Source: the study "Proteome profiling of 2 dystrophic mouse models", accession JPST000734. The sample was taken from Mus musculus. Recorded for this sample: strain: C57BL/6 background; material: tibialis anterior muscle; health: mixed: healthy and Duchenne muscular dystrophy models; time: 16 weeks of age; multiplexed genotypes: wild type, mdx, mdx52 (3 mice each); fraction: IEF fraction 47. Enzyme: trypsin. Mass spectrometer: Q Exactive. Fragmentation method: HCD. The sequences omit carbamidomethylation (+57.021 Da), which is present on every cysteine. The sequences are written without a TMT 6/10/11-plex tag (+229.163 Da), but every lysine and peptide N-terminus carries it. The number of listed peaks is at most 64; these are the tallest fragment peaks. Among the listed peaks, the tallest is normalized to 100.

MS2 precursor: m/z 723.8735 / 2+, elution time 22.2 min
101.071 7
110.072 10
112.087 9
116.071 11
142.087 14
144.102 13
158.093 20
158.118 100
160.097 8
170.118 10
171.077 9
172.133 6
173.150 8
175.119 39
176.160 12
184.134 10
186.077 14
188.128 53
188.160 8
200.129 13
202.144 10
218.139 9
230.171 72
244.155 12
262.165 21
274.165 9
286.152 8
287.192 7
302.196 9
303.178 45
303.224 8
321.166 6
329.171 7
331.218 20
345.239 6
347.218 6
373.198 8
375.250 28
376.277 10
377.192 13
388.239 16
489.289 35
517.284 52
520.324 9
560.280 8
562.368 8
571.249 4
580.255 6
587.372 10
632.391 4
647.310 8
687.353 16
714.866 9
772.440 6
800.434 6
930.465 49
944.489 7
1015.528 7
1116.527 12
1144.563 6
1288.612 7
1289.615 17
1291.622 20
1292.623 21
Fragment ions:
230.171	whole tag
517.284	b(3)
930.465	y(10)
303.178	y(3)
175.119	y(1)
489.289	a(3)
331.218	b(1)
158.093	y(1)-NH3
388.239	b(2)
687.353	b(5)
1116.527	y(12)
112.087	imm. R-NH3
714.866	precursor-H2O(2+)
560.280	y(6)
303.224	a(1)
647.310	y(7)
286.152	y(3)-NH3
1015.528	b(9)
944.489	b(8)
800.434	b(6)
1144.563	b(10)
772.440	a(6)
Hits:
  TGEP[Oxidation]GLSGAEGAR (0.75)
Observed mass: 1445.732 Da